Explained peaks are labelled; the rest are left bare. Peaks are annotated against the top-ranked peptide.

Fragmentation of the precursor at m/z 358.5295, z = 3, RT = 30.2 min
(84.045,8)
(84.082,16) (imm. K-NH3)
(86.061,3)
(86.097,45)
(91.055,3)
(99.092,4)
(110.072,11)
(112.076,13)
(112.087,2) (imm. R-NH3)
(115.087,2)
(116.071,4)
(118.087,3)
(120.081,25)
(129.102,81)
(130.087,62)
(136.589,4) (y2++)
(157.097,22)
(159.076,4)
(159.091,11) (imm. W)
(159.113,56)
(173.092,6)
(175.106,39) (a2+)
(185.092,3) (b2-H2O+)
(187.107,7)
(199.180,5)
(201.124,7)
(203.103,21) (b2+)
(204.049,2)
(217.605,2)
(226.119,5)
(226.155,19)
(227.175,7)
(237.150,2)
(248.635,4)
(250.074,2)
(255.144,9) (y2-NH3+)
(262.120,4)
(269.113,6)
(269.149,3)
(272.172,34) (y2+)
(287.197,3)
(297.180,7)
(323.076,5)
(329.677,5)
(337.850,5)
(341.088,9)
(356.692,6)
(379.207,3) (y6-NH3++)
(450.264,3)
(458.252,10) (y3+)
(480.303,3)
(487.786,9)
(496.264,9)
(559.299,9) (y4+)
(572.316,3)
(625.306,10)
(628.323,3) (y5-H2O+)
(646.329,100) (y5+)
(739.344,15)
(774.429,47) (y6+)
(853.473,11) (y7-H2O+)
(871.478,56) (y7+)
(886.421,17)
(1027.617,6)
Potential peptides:
  TTPKSTWPR | very strong, 99%
Modified residues: none
Molecular formula: C48H76N14O14
Calculated mass: 1072.5665 Da
Share of listed intensity explained: 41%
Cleavages seen: 6 of 8
Stretches of unproven order: P8-R9
Probable co-eluting peptide: SVFNEHPSR, charge 3, m/z 358.18; its peaks: 187.107 [b2+] | 496.264 [y4+] | 625.306 [y5+] | 739.344 [y6+] | 886.421 [y7+]

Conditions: Organism(s): Homo sapiens. Recorded for this sample: extract: MHC class I immunoprecipitated peptides. Digestion protocol: none (no protease). The instrument in this experiment was orbitrap.